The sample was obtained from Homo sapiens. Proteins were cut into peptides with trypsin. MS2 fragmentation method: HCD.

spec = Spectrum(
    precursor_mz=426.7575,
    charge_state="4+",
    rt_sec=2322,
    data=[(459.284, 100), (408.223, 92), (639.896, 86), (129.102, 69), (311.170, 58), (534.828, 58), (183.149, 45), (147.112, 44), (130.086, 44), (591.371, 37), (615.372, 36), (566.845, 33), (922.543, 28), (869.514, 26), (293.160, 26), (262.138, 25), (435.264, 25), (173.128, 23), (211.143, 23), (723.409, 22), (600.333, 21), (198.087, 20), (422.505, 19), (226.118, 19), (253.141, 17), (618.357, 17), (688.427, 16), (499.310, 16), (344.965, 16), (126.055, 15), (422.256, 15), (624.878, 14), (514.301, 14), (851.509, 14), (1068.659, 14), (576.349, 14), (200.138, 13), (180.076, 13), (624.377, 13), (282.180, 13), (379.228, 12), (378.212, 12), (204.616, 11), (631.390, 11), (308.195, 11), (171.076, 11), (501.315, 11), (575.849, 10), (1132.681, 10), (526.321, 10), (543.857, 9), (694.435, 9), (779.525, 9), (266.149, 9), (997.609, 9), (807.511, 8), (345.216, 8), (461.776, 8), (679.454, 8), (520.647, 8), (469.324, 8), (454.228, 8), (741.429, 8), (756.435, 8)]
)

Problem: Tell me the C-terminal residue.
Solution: K (lysine).

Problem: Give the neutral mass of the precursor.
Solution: 1703.001 Da, i.e. (m/z − 1.00728) × 4.

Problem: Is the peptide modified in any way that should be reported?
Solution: No, nothing to report.

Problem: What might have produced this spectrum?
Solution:
- QSLPPLAKLRPQIDK | high, 99%

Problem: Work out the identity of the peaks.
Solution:
y1-H2O 129.102
y1-NH3 130.086
y1 147.112
int LP-CO 183.149
b2-H2O 198.087
int AK 200.138
int LP 211.143
int PQ 226.118
y2 262.138
int PLA 282.180
int LPP 308.195
b3-H2O 311.170
b4-H2O 408.223
precursor-H2O++++ 422.256
precursor-NH3++++ 422.505
y7++ 435.264
int PQID 454.228
y12+++ 459.284
int AKLR 469.324
y8++ 499.310
y9++ 534.828
y10++ 591.371
y5 600.333
b6-H2O 618.357
y11++ 639.896
int PLAKLR 679.454
y12++ 688.427
y6 756.435
y7-H2O 851.509
y7 869.514
y8 997.609
y9 1068.659

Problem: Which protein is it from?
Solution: Ras association domain-containing protein 8 (RASSF8, Q8NHQ8), residues 104 to 118.